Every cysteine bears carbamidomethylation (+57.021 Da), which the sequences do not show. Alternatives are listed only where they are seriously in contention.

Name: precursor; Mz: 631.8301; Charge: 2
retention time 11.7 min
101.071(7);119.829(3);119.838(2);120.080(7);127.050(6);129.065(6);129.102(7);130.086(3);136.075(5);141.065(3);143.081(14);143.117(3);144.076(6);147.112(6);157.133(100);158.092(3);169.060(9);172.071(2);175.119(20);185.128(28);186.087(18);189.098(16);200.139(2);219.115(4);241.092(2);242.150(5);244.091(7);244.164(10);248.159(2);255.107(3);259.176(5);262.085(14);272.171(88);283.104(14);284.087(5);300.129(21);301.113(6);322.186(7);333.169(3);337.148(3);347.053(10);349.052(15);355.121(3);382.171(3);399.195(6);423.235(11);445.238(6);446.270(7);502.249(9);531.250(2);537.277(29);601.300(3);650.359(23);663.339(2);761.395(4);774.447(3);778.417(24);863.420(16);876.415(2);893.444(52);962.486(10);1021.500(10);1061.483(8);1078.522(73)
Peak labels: {"175.119": "y1 +R", "322.186": "y2 +F", "423.235": "y3 +T", "537.277": "y4 +N", "650.359": "y5 +L", "778.417": "y6 +Q", "893.444": "y7 +D", "1021.500": "y8 +Q", "1078.522": "y9 +G", "185.128": "b2 +AI", "242.150": "b3 +G", "158.092": "y1-NH3", "761.395": "y6-NH3", "876.415": "y7-NH3", "502.249": "y8-H2O++", "531.250": "y9-NH3++", "157.133": "a2", "186.087": "GQ internal", "244.091": "QD internal", "301.113": "GQD internal", "101.071": "Imm-Q", "120.080": "Imm-F"}
Best candidate: AIGQDQLNTFR
Estimated confidence: 99%
Next best: none found
PTMs: none
Precursor mass error: +3.3 ppm
Matched intensity: 55%
Cleavages seen: 9 of 10
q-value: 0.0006
Protein: Nucleolar GTP-binding protein 2 (DDB_G0280289, Q54VK1)
Location: 91-101
Protein's organism: Dictyostelium discoideum
Stretches of unproven order: A1-I2

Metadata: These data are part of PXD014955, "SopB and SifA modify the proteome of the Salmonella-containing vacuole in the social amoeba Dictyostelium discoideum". The study covers Dictyostelium discoideum and Salmonella enterica subsp. enterica serovar Typhimurium str. 14028S. Sample details: fraction: gel slice 4. The sample was digested using trypsin. Mass spectrometer: Q Exactive. Fragmentation method: HCD.